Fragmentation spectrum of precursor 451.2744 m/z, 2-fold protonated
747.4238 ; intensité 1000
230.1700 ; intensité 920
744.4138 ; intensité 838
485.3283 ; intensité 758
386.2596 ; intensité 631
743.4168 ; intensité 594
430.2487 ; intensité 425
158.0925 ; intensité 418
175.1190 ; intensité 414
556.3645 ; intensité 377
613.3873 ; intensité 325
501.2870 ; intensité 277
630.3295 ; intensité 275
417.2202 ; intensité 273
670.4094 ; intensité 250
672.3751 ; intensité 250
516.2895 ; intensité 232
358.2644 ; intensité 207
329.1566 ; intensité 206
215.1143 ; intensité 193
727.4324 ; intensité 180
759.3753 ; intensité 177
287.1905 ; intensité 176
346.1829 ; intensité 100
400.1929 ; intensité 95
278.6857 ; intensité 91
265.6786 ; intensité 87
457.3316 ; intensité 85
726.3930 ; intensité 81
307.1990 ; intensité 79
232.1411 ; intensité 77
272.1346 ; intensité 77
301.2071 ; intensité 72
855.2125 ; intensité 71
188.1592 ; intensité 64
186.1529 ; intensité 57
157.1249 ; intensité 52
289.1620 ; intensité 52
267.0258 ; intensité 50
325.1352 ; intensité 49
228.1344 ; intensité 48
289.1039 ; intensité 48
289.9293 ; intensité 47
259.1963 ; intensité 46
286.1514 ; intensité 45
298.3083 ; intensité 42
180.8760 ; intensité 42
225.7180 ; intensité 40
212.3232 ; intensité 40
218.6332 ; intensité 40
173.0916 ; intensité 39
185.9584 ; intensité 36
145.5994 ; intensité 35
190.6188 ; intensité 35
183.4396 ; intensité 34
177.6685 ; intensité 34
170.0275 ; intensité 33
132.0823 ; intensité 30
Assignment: (+229.16)-GVVAGGGR
Confidence in the match: 99%
Mods: a TMT 6/10/11-plex tag on the N-terminus
Formula: C35[13C]4H69N12[15N]O11
Calculated monoisotopic mass: 900.5344 Da
Backbone bonds with an ion: 7 of 7
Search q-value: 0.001
Source protein: Large ribosomal subunit protein uL2 (RPL8, P62917)
Position in protein: 167-174
Peak annotations:
| m/z | ion |
|---|---|
| 175.1190 | y1 |
| 232.1411 | y2 |
| 289.1620 | y3 |
| 346.1829 | y4 |
| 417.2202 | y5 |
| 516.2895 | y6 |
| 287.1905 | b1 |
| 386.2596 | b2 |
| 485.3283 | b3 |
| 556.3645 | b4 |
| 613.3873 | b5 |
| 670.4094 | b6 |
| 727.4324 | b7 |
| 158.0925 | y1-NH3 |
| 215.1143 | y2-NH3 |
| 272.1346 | y3-NH3 |
| 329.1566 | y4-NH3 |
| 400.1929 | y5-NH3 |
| 259.1963 | a1 |
| 358.2644 | a2 |
| 457.3316 | a3 |
| 228.1344 | internal VAG |
| 230.1700 | whole tag |

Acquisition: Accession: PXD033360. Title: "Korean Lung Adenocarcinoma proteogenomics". This one is from Homo sapiens. Conditions of this sample: material: lung tissue; clinical group: never-smoker lung adenocarcinoma without EGFR or ALK alteration; extract: tryptic peptides, high-pH reversed-phase fraction, global proteome; fraction: 17. Digestion protease: trypsin. The peptide ions were fragmented by HCD; the mass spectrometer was Q Exactive.